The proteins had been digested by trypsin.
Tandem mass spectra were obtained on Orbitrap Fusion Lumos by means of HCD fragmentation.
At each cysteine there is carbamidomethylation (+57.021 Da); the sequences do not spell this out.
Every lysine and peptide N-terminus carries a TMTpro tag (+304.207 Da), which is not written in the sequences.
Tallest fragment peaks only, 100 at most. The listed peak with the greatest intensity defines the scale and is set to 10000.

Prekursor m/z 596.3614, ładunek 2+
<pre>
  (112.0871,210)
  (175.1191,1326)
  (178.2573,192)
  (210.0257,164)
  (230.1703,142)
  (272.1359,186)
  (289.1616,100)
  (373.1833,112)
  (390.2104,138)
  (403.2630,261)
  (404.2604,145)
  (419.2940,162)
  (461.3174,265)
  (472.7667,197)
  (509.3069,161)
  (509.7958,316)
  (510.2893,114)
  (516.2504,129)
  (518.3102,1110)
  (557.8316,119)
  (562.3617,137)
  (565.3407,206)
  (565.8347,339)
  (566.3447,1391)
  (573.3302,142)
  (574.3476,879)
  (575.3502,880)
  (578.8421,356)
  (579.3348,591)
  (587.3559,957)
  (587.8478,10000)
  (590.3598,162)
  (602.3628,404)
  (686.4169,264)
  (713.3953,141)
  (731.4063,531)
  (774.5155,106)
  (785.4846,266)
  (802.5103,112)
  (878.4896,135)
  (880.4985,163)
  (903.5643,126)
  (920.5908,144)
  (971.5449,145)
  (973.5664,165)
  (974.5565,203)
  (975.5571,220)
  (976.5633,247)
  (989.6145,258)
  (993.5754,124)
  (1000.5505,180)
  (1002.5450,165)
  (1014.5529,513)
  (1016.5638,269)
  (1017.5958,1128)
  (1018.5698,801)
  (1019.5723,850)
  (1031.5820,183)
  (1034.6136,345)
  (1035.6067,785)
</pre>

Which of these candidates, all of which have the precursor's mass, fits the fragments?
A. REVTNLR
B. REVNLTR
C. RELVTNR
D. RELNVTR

C, that is, RELVTNR. How many b and y ions does each candidate match? 7 for A, 7 for B, 11 for C and 7 for D.

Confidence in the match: firm, 99%
Fragment assignments:
- 175.12: y1
- 289.16: y2
- 390.21: y3
- 602.36: y5
- 731.41: y6
- 461.32: b1
- 590.36: b2
- 802.51: b4
- 903.56: b5
- 1017.60: b6
- 509.31: b6^2+
- 272.14: y2-17
- 373.18: y3-17
- 713.40: y6-18
- 573.33: b2-17
- 686.42: b3-17
- 785.48: b4-17
- 562.36: a2
- 774.52: a4
- 989.61: a6
- 587.36: p-18^2+
- 587.85: p-17^2+
- 112.09: imm(R-17)